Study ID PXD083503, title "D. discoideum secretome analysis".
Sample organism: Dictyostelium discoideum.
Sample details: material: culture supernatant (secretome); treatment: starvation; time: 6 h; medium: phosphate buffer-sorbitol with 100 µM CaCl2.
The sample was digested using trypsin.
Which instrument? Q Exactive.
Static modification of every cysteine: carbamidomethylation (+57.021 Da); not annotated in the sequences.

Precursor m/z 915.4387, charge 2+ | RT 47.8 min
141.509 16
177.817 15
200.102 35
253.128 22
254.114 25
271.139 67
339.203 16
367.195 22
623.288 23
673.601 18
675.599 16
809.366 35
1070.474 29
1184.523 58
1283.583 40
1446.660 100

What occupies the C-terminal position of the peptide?
Arginine, i.e. R.

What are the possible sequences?
QAAIYVNNFWNNYGR
Reliability: 0.99

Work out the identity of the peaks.
200.10  b2
253.13  b3-H2O
254.11  b3-NH3
271.14  b3
367.20  b4-NH3
623.29  y5
809.37  y6
1070.47  y8
1184.52  y9
1283.58  y10
1446.66  y11

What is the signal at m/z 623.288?
m/z: 623.288 | Ion: y5 | Description: the last 5 residues (NNYGR), charge 1+

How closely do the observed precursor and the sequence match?
We calculate m/z 915.4395, so the error is -0.9 ppm.

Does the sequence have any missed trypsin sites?
No.